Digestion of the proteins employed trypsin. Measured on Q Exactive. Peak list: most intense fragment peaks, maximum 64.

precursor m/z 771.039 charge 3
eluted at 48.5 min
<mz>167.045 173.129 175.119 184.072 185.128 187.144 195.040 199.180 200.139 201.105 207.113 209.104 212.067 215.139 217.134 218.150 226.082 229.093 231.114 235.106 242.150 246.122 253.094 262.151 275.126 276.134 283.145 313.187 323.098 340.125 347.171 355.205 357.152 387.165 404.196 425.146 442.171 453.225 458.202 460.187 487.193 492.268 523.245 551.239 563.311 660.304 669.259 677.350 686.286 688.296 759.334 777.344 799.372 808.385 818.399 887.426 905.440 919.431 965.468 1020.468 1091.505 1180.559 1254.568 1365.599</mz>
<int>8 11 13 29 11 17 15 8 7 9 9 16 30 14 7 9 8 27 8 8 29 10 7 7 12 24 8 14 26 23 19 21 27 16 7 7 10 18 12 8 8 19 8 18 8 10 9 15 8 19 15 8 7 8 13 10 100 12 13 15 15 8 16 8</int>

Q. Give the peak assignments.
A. 218.15 -> y2 +AK, 355.21 -> y3 +H, 492.27 -> y4 +H, 677.35 -> y6 +NA, 808.39 -> y7 +M, 905.44 -> y8 +P, 453.23 -> y8 2+, 1020.47 -> y9 +D, 1091.51 -> y10 +A, 1254.57 -> y11 +Y, 229.09 -> b2 +NN, 357.15 -> b3 +Q, 200.14 -> y2-H2O, 1365.60 -> y12-NH3, 212.07 -> b2-NH3, 340.13 -> b3-NH3, 487.19 -> b4-NH3, 686.29 -> b6-NH3, 799.37 -> b7-NH3, 185.13 -> int(AL), 207.11 -> int(YA-CO), 209.10 -> int(AH), 235.11 -> int(YA), 242.15 -> int(LQ), 275.13 -> int(HH), 276.13 -> int(QF), 313.19 -> int(QAL), 347.17 -> int(FQA), 404.20 -> int(QFQ), 551.24 -> int(PMNAH), 688.30 -> int(PMNAHH)

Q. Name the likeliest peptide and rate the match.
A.
* NNQFQALLQYADPMNAHHAK (99%)

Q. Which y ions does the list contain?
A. y2, y3, y4, y6, y7, y8, y9, y10 and y11.